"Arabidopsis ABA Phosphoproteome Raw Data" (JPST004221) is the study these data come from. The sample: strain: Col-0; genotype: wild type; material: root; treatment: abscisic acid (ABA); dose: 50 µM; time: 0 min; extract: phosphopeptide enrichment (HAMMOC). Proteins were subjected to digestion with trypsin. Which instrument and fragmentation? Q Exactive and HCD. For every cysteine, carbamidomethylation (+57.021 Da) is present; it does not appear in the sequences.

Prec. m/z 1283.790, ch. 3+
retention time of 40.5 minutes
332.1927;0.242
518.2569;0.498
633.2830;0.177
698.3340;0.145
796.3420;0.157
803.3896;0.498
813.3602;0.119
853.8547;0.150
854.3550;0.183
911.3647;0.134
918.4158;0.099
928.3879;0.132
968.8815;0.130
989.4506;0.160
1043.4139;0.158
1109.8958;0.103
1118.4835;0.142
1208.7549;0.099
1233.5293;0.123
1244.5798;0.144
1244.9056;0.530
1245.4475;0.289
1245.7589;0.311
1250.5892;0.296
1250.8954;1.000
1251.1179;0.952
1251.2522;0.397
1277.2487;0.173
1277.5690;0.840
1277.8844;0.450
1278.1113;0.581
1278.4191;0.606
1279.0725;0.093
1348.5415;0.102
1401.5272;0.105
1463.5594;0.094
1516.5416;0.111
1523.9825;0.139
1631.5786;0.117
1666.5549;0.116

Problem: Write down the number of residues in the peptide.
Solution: It has 35 residues.

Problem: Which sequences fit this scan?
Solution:
1. KPEVEDDDDNEDDDS(ph)DDDDKDDDEADGLDGEAGGK [0.99]

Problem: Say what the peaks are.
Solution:
y4+	332.19
y6+	518.26
y7+	633.28
b6+	698.33
y16++	796.34
y9+	803.39
b7+	813.36
y17++	853.85
y17++ 13C	854.36
y18++	911.36
y10+	918.42
b8+	928.39
y19++	968.88
y11+	989.45
b9+	1043.41
y21++	1109.90
y12+	1118.48
y13+	1233.53
precursor-H3PO4+++	1251.12
precursor-NH3+++	1278.11
y14+	1348.54
b12+	1401.53
b13+	1516.54
b26++	1523.98
b14+	1631.58
b29++	1666.55

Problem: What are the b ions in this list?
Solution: b6, b7, b8, b9, b12, b13, b14, b26 and b29.